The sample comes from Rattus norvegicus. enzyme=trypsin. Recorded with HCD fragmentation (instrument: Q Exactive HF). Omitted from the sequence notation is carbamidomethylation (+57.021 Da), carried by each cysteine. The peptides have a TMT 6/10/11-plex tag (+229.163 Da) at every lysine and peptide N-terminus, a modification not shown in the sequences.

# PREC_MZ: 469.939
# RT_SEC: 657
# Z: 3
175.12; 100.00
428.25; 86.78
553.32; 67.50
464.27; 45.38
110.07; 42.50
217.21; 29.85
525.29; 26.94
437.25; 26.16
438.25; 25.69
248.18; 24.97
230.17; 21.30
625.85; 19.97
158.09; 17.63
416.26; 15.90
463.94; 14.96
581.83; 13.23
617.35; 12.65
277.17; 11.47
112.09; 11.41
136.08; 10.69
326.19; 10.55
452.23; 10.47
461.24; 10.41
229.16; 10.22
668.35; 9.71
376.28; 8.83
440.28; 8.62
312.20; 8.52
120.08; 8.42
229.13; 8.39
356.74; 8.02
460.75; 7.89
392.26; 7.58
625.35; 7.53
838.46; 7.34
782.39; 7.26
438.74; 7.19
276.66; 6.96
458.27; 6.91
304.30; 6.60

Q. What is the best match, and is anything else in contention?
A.
* ARPSVDHGLAR (prob. 0.99)

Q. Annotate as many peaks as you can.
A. 175.12 -> y1; 416.26 -> y4; 553.32 -> y5; 277.17 -> y5^2; 668.35 -> y6; 229.16 -> b2^2; 428.25 -> b6^2; 525.29 -> b8^2; 581.83 -> b9^2; 617.35 -> b10^2; 158.09 -> y1-17; 229.13 -> y2-17; 312.20 -> b4-18^2; 838.46 -> b6-17; 463.94 -> prec-18^3; 464.27 -> prec-17^3; 110.07 -> imm(H); 112.09 -> imm(R-17); 230.17 -> whole tag

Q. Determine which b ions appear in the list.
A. b2, b6, b8, b9 and b10.